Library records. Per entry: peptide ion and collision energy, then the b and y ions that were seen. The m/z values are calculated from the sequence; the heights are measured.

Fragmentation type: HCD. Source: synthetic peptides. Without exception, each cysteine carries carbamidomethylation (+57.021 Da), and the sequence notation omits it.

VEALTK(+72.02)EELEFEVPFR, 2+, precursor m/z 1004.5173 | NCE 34
• 175.119 → 0.257 y1
• 229.118 → 0.636 b2
• 300.155 → 0.678 b3
• 322.187 → 0.033 y2
• 413.239 → 0.053 b4
• 419.240 → 1.000 y3
• 514.287 → 0.032 b5
• 518.309 → 0.462 y4
• 583.298 → 0.042 y9²⁺
• 647.351 → 0.179 y5
• 714.403 → 0.035 b6
• 794.420 → 0.416 y6
• 843.446 → 0.039 b7
• 923.462 → 0.402 y7
• 972.488 → 0.035 b8
• 1036.546 → 0.392 y8
• 1085.573 → 0.018 b9
• 1165.589 → 0.517 y9
• 1214.615 → 0.017 b10
• 1294.631 → 0.828 y10
• 1494.747 → 0.491 y11
• 1595.795 → 0.587 y12
• 1708.879 → 0.087 y13
• 1779.916 → 0.050 y14

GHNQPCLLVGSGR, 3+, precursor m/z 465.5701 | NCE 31
• 175.119 → 0.285 y1
• 195.088 → 0.077 b2
• 232.140 → 0.033 y2
• 238.135 → 0.049 y5²⁺
• 267.625 → 0.048 b5²⁺
• 294.677 → 0.014 y6²⁺
• 309.131 → 0.069 b3
• 319.172 → 0.078 y3
• 347.640 → 0.068 b6²⁺
• 376.194 → 1.000 y4
• 404.182 → 0.035 b7²⁺
• 437.189 → 0.184 b4
• 460.724 → 0.042 b8²⁺
• 475.262 → 0.876 y5
• 479.761 → 0.007 y9²⁺
• 534.242 → 0.060 b5
• 588.346 → 0.313 y6
• 694.273 → 0.115 b6
• 701.430 → 0.042 y7
• 807.357 → 0.079 b7
• 861.461 → 0.013 y8
• 920.441 → 0.062 b8

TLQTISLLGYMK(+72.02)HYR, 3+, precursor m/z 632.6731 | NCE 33
• 175.119 → 0.286 y1
• 215.139 → 0.345 b2
• 338.182 → 0.194 y2
• 343.198 → 0.171 b3
• 475.241 → 0.208 y3
• 513.745 → 0.186 y7²⁺
• 570.287 → 0.235 y8²⁺
• 626.829 → 0.064 y9²⁺
• 670.345 → 0.212 y10²⁺
• 675.357 → 0.203 y4
• 726.887 → 0.095 y11²⁺
• 777.411 → 0.049 y12²⁺
• 806.398 → 0.273 y5
• 969.461 → 0.208 y6
• 1026.483 → 1.000 y7
• 1139.567 → 0.592 y8
• 1252.651 → 0.164 y9
• 1339.683 → 0.351 y10

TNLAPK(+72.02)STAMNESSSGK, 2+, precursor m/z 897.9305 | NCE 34
• 147.113 → 0.018 y1
• 204.134 → 0.030 y2
• 216.098 → 1.000 b2
• 291.166 → 0.045 y3
• 329.182 → 0.603 b3
• 378.198 → 0.056 y4
• 400.219 → 0.062 b4
• 465.230 → 0.105 y5
• 594.273 → 0.033 y6
• 698.325 → 0.305 y13²⁺
• 708.316 → 0.091 y7
• 839.356 → 0.082 y8
• 910.393 → 0.113 y9
• 1011.441 → 0.095 y10
• 1098.473 → 0.339 y11
• 1298.589 → 0.100 y12
• 1395.642 → 0.578 y13
• 1466.679 → 0.060 y14

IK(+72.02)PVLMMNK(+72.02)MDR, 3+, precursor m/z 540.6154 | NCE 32
• 175.119 → 0.590 y1
• 255.668 → 0.005 b4²⁺
• 290.146 → 0.232 y2
• 311.155 → 0.131 y4²⁺
• 312.210 → 0.016 b5²⁺
• 314.207 → 0.799 b2
• 368.176 → 0.044 y5²⁺
• 411.260 → 0.033 b3
• 421.186 → 0.625 y3
• 433.697 → 0.059 y6²⁺
• 499.217 → 0.010 y7²⁺
• 510.329 → 0.464 b4
• 600.330 → 0.040 b9²⁺
• 621.302 → 0.440 y4
• 623.413 → 0.579 b5
• 735.345 → 1.000 y5
• 753.878 → 0.004 y11²⁺
• 754.453 → 0.314 b6
• 866.386 → 0.556 y6
• 885.494 → 0.038 b7
• 997.426 → 0.116 y7
• 999.537 → 0.015 b8
• 1110.510 → 0.041 y8
• 1199.653 → 0.002 b9
• 1209.579 → 0.016 y9

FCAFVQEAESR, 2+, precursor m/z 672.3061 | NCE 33
• 175.119 → 0.080 y1
• 262.151 → 0.143 y2
• 308.106 → 0.337 b2
• 379.143 → 0.418 b3
• 391.194 → 0.036 y3
• 462.231 → 0.138 y4
• 526.212 → 0.040 b4
• 591.273 → 0.177 y5
• 598.772 → 0.007 y10²⁺
• 625.280 → 0.010 b5
• 719.332 → 0.483 y6
• 818.400 → 0.528 y7
• 965.469 → 0.563 y8
• 1036.506 → 1.000 y9
• 1196.536 → 0.081 y10